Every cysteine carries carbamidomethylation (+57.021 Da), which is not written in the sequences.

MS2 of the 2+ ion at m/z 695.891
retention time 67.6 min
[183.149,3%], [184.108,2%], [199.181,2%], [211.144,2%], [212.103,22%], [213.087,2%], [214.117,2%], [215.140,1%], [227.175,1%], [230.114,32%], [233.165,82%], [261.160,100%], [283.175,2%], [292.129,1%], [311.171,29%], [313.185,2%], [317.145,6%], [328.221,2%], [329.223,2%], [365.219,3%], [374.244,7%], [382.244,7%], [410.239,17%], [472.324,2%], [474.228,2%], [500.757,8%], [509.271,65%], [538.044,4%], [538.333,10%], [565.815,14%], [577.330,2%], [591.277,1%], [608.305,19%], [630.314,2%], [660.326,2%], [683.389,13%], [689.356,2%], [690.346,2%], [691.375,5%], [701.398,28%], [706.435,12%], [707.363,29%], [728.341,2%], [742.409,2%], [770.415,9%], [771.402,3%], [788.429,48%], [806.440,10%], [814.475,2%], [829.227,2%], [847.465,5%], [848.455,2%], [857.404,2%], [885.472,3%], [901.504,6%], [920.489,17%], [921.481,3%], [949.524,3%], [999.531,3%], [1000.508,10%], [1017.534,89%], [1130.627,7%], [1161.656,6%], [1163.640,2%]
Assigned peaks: {"230.114": "y2", "317.145": "y3", "608.305": "y5", "707.363": "y6", "806.440": "y7", "920.489": "y8", "1017.534": "y9", "509.271": "y9(2+)", "1130.627": "y10", "565.815": "y10(2+)", "261.160": "b2", "374.244": "b3", "1161.656": "b10", "212.103": "y2-H2O", "213.087": "y2-NH3", "591.277": "y5-NH3", "689.356": "y6-H2O", "690.346": "y6-NH3", "788.429": "y7-H2O", "999.531": "y9-H2O", "1000.508": "y9-NH3", "500.757": "y9-NH3(2+)", "233.165": "a2", "183.149": "internal IP-CO", "199.181": "internal II-CO", "211.144": "internal IP", "214.117": "internal NV", "227.175": "internal II", "311.171": "internal PNV", "313.185": "internal NVV", "410.239": "internal PNVV", "538.333": "internal PNVVK", "701.398": "internal PNVVKY"}
Ranking: {"FIIPNVVKYSPN": "very strong, 99%"}
Modified residues: none; Calculated mass: 1389.7656 Da; Matched intensity: 86%; From protein: L-lactate dehydrogenase A chain (LDHA, P00338); Protein positions: 119-130; Neutral mass: 1389.767 Da

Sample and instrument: Derived from Homo sapiens. Sample details: material: exosomes (extracellular vesicles) from AML blasts; clinical group: acute myeloid leukemia; method: LC-MS/MS, Q Exactive. Fragment ions were generated by HCD.